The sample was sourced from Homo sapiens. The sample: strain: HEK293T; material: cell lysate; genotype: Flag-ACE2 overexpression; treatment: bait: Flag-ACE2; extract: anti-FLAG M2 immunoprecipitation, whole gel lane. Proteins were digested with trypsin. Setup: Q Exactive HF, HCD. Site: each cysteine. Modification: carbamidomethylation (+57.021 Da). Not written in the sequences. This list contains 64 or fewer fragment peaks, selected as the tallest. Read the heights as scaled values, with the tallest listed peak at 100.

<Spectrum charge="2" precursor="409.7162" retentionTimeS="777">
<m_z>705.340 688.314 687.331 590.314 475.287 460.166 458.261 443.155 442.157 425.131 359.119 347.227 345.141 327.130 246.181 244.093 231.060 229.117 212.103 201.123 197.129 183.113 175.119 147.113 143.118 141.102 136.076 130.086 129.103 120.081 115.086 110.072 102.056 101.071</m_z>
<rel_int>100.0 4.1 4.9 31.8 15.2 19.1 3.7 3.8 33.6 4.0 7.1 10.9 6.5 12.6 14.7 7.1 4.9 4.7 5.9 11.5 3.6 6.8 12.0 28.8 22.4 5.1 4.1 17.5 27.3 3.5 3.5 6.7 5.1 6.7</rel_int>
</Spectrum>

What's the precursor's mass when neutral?
817.418 Da, calculated as (m/z − 1.00728) × 2.

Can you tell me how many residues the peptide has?
7 residues long.

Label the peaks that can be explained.
imm(Q) = 101.071, y1-H2O = 129.103, y1-NH3 = 130.086, y1 = 147.113, a2 = 201.123, b2 = 229.117, DD internal = 231.060, DQ internal = 244.093, y2 = 246.181, DQT-H2O internal = 327.130, DQT internal = 345.141, y3 = 347.227, DDQ internal = 359.119, y4-NH3 = 458.261, DDQT internal = 460.166, y4 = 475.287, y5 = 590.314, y6-H2O = 687.331, y6-NH3 = 688.314, y6 = 705.340

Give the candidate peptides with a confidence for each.
* IDDQTVK (firm, 99%)

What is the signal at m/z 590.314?
The ion y5 accounts for m/z 590.314: the last 5 residues (DQTVK), charge 1+.

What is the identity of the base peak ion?
The peak at m/z 705.340 is the ion y6, which here means the last 6 residues (DDQTVK), charge 1+.